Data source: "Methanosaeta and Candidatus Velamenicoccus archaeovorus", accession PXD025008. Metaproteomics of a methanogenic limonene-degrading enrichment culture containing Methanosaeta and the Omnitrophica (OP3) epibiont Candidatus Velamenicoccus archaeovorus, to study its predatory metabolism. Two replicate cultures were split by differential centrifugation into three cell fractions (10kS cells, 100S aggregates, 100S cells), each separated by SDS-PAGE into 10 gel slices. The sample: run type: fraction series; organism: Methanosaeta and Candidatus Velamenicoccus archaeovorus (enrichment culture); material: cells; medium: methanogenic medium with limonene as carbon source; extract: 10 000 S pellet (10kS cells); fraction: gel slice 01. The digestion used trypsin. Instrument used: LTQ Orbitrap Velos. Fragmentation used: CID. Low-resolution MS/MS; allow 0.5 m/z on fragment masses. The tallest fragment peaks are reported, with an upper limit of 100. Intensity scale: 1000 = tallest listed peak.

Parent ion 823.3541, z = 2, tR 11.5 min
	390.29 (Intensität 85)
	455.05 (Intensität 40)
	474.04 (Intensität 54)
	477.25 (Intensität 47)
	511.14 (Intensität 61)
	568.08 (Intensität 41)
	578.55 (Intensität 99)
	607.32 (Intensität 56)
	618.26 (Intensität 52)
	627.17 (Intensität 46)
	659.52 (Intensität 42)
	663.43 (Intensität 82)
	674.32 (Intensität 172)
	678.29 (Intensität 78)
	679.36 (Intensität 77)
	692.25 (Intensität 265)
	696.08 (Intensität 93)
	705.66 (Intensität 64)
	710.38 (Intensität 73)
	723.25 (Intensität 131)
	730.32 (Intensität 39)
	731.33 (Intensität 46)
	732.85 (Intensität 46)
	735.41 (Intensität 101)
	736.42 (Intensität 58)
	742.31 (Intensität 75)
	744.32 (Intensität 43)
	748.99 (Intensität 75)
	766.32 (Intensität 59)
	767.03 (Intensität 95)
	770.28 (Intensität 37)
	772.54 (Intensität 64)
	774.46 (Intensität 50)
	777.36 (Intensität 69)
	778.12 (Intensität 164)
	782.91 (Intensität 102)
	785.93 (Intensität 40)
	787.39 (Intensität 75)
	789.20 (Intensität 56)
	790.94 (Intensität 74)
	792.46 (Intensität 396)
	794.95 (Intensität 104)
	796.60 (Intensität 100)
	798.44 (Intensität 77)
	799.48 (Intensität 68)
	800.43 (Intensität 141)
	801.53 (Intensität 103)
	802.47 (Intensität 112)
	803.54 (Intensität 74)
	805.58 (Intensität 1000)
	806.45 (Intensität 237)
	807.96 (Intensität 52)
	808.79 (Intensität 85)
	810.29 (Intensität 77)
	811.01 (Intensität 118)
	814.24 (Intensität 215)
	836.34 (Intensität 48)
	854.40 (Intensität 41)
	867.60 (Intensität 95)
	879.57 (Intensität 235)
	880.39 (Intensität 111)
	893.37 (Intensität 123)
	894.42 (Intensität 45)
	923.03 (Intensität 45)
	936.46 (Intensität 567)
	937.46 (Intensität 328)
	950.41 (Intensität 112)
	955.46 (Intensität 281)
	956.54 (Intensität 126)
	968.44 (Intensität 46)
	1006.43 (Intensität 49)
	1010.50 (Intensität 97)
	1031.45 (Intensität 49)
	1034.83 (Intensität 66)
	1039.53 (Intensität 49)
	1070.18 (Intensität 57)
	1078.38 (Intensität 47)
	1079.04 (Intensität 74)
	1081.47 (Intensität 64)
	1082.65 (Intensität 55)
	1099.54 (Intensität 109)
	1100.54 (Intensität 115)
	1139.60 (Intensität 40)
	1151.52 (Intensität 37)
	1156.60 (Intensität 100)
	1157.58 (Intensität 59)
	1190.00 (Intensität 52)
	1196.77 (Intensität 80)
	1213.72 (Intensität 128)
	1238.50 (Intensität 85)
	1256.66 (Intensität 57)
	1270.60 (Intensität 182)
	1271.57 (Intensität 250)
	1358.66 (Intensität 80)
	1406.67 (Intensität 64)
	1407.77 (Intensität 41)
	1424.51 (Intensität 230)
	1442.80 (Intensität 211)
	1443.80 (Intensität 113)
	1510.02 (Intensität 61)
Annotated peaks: 390.29: y4 | 477.25: y5 +S | 735.41: y9 | 792.46: y10 +G | 879.57: y11 +S | 936.46: y12 +G | 1099.54: y13 +Y | 1156.60: y14 +G | 1213.72: y15 +G | 1270.60: y16 +G | 723.25: y18++ +SS | 794.95: y20++ +GS | 710.38: b9 | 854.40: b11 +GS | 968.44: b13 +GG | 1256.66: b17 | 1442.80: b19 +SV | 774.46: y10-H2O | 1139.60: y14-NH3 | 692.25: b9-H2O | 836.34: b11-H2O | 893.37: b12-H2O | 950.41: b13-H2O | 1151.52: b16-H2O | 1238.50: b17-H2O | 736.42: y9 iso1 | 880.39: y11 iso1 | 894.42: b12-H2O iso1 | 937.46: y12 iso1 | 1157.58: y14 iso1 | 1443.80: b19 iso1
Peptide: GGSSSGGGYGSGGGGSSSVKG, almost certain
Modifications: none
Formula: C63H100N22O30
Explained intensity: 38%
Backbone bonds with an ion: 14 of 20
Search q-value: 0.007
Peptide ends: one end was not made by the enzyme